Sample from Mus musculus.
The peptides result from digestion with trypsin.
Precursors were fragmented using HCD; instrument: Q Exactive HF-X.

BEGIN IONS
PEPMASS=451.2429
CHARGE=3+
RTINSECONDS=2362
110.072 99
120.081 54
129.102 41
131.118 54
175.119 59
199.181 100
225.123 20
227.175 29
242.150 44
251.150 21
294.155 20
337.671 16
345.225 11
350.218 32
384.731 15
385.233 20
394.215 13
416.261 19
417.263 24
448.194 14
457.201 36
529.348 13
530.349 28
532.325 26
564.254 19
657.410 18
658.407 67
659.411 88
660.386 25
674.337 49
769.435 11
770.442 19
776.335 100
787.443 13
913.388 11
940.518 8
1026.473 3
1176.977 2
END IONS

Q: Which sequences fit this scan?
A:
1) LLVIHPDCQSAR, probability 99%

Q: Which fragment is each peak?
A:
  175.119 y1
  564.254 y5
  776.335 y7
  913.388 y8
  457.201 y8²⁺
  1026.473 y9
  227.175 b2
  448.194 y8-H2O²⁺
  199.181 a2
  350.218 int(VIH)
  110.072 imm. H

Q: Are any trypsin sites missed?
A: The peptide contains none.

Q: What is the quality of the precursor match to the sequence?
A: The expected m/z is 451.2432, making the error -0.7 ppm.

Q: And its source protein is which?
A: E3 ubiquitin-protein ligase TRIM71 (Trim71, Q1PSW8), residues 758 to 769.